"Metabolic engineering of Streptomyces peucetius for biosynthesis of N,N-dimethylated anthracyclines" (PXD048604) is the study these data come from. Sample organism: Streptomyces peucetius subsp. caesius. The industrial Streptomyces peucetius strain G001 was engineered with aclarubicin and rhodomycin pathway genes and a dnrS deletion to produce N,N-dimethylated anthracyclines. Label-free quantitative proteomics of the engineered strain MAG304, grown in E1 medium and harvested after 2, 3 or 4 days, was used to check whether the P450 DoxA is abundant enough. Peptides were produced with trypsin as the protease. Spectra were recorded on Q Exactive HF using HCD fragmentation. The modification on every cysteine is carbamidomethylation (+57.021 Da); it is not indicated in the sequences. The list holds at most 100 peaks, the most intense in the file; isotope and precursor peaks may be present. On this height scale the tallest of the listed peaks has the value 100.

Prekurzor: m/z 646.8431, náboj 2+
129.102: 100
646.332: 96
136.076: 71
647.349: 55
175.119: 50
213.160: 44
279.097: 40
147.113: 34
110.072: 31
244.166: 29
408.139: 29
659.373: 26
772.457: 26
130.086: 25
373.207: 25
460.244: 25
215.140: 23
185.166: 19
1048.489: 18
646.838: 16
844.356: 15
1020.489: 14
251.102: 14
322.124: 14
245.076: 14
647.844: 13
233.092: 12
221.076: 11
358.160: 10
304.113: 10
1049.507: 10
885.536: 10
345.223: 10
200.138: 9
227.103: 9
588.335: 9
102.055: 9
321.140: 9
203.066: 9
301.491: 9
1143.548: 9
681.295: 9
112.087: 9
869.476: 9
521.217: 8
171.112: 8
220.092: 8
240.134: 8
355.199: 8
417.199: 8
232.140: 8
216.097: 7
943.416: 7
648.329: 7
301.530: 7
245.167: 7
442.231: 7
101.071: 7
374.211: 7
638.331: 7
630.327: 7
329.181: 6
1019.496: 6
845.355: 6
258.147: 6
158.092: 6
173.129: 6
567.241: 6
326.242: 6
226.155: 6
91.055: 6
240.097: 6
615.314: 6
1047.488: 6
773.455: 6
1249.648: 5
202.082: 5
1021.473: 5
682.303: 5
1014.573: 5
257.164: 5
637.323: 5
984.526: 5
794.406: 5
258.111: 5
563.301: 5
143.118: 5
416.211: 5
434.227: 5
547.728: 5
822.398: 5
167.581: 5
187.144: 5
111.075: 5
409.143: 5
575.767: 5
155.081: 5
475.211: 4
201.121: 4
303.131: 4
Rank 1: YDELLAKSPEK, probability 0.99
Formula: C58H93N13O20
Calculated mass: 1291.6660 Da
Neutral mass: 1291.672 Da
Explained peaks: 129.102 y1-H2O, 136.076 imm. Y, 279.097 b2, 147.113 y1, 408.139 b3, 659.373 y6, 772.457 y7, 130.086 y1-NH3, 373.207 y3, 460.244 y4, 646.838 precursor^2+, 251.102 a2, 358.160 internal DEL, 885.536 y8, 588.335 y5, 102.055 imm. E, 521.217 b4, 355.199 y3-H2O, 442.231 y4-H2O, 374.211 y3 13C, 638.331 precursor-NH3^2+, 258.147 y2-H2O, 773.455 y7 13C, 1014.573 y9, 409.143 b3 13C
Apparently also in the isolation window: AKEQVTHSLVYNYNDR [z=3] - 175.119 y1, 200.138 b2, 329.181 b3, 681.295 y5, 844.356 y6, 1143.548 y9